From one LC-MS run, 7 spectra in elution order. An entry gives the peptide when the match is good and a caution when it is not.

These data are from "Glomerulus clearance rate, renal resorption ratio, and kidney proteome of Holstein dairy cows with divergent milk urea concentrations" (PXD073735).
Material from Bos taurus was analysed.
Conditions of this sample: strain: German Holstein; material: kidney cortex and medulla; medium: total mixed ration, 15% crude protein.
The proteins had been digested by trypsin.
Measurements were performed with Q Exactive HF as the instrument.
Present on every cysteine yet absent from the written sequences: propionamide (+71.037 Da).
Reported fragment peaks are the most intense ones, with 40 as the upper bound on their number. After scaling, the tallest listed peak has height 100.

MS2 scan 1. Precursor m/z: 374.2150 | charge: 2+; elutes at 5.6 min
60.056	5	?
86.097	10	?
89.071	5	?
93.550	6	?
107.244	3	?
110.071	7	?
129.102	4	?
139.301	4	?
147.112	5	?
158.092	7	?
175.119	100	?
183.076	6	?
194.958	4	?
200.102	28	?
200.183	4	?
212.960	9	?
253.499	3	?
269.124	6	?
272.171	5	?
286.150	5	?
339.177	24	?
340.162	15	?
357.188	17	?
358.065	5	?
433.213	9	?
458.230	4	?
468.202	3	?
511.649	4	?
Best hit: unassigned
Neutral mass: 746.415 Da

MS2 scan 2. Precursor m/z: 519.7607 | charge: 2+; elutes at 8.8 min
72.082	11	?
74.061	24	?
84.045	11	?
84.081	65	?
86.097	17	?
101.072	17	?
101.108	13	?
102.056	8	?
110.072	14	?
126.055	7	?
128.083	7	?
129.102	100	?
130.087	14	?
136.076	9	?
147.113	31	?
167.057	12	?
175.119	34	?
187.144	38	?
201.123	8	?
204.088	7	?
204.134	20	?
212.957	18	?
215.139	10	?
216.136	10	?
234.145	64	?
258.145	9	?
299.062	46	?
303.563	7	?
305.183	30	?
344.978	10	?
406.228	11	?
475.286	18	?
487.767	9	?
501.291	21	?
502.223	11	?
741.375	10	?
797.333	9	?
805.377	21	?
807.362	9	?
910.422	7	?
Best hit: unknown
Neutral mass: 1037.507 Da

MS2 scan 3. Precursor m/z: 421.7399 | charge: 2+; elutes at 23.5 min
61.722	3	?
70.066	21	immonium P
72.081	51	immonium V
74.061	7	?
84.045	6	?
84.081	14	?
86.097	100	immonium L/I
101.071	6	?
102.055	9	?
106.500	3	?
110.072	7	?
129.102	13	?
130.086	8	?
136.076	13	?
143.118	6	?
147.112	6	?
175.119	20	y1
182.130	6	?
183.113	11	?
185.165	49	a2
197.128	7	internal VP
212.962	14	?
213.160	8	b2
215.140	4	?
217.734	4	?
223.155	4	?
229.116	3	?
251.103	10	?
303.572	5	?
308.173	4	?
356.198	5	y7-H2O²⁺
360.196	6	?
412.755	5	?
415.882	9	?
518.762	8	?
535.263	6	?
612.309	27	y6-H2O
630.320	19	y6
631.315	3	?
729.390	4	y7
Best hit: LVDGVPSR (prob. 30%)
Neutral mass: 841.465 Da

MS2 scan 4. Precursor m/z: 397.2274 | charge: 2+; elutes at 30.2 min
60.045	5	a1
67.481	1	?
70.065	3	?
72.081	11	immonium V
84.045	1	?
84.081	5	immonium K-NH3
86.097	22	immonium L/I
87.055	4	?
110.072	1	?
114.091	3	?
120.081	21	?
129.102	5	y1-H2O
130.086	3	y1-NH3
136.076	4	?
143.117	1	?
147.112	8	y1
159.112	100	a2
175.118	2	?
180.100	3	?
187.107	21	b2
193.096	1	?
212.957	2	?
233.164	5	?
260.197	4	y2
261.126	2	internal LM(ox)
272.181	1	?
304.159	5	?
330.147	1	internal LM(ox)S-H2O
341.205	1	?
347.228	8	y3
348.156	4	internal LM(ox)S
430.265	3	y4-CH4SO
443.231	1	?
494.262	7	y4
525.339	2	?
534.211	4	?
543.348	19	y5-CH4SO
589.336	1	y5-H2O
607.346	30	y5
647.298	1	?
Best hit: SVLM(ox)SLK (prob. 90%)
Molecular formula: C34H64N8O11S
Neutral mass: 792.440 Da

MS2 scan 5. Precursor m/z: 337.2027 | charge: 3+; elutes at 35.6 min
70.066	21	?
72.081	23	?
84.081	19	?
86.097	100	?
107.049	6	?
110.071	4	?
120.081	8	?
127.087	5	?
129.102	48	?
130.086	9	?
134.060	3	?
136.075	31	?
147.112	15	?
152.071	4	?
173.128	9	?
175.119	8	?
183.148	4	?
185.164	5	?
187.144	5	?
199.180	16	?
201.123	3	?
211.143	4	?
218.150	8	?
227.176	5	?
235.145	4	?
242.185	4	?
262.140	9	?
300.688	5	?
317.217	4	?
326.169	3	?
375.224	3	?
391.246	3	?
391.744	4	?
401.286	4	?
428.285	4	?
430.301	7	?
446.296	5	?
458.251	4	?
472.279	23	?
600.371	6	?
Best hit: unidentified
Neutral mass: 1008.586 Da

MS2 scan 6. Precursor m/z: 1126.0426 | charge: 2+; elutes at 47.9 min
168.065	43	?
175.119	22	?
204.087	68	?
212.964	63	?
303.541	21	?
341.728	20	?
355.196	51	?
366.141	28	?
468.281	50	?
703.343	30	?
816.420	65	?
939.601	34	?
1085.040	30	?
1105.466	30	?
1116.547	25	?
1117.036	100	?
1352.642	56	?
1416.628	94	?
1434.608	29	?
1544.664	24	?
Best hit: none found
Neutral mass: 2250.071 Da

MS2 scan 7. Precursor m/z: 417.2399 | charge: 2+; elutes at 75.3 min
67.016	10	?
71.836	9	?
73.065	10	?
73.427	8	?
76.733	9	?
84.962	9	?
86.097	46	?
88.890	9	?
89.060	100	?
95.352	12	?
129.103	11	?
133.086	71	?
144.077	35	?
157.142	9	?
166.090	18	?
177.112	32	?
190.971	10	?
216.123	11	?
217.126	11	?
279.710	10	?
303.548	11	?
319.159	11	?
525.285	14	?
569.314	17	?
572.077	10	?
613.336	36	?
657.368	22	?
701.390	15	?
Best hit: no reliable match
Neutral mass: 832.465 Da